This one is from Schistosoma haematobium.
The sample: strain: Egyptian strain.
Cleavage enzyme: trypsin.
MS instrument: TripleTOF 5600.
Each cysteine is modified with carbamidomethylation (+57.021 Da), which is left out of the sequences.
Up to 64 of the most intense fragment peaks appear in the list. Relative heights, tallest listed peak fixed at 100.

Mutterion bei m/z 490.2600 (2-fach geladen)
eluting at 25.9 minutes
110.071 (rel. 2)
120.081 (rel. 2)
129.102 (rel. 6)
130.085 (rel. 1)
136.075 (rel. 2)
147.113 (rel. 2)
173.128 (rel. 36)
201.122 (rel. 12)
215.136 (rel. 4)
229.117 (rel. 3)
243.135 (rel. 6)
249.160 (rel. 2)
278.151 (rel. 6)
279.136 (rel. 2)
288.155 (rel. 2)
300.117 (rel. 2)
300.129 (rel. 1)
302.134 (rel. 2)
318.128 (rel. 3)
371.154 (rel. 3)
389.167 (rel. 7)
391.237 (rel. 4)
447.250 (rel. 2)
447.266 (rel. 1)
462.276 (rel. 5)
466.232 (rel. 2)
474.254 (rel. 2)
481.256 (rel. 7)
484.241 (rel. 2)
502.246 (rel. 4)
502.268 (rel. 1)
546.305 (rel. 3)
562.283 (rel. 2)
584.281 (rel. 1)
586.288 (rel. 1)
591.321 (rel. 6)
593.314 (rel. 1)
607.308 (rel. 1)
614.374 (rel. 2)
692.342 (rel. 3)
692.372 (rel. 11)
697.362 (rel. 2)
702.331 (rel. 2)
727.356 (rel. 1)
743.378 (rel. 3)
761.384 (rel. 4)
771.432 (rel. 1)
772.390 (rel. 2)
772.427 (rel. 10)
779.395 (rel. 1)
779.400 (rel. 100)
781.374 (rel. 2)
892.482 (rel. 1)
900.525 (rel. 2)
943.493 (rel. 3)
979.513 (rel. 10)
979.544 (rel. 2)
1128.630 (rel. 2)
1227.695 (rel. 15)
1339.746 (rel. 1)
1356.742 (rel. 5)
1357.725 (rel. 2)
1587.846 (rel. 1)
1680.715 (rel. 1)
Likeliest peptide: SLSTEALMK, 99%
Calculated mass: 978.5056 Da | Precursor mass error: -0.1 ppm | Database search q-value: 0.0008 | Organism: Schistosoma haematobium | Neutral mass: 978.505 Da | Stretches of unproven order: none
Interpreted peaks: 129.102 y1-H2O, 130.085 y1-NH3, 147.113 y1, 173.128 a2, 201.122 b2, 278.151 y2, 288.155 b3, 300.117 internal STE-H2O, 302.134 internal TEA, 318.128 internal STE, 389.167 internal STEA, 391.237 y3, 462.276 y4, 481.256 parent-H2O++, 591.321 y5, 692.372 y6, 761.384 y7-H2O, 779.395 y7, 892.482 y8, 979.513 parent